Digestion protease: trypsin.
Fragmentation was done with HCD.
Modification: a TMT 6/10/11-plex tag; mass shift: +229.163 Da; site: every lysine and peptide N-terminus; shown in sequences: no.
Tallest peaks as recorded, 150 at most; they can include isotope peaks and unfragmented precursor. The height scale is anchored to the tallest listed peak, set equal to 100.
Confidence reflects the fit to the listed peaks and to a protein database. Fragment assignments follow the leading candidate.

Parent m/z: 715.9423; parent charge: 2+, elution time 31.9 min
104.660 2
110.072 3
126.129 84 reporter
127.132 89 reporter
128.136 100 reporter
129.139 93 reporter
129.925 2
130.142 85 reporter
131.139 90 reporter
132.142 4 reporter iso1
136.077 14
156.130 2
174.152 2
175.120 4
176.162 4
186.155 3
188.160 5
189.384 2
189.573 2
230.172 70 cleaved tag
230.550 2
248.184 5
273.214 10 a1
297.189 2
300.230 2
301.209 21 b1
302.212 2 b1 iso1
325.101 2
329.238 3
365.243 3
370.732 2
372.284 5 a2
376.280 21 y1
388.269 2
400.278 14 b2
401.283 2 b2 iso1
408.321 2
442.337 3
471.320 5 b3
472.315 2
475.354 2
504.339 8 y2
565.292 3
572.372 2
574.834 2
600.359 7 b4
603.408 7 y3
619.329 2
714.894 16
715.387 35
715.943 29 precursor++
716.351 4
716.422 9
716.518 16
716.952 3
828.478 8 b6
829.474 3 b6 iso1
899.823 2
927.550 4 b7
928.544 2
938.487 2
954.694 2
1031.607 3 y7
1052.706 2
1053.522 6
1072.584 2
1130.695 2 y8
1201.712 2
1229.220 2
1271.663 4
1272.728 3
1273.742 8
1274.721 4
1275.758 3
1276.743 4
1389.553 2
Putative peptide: AVAEDLVQK
Conf.: 99%
Formula: C58[13C]8H113N13[15N]2O19
Bond coverage: 7 of 8
Precursor neutral mass: 1429.870 Da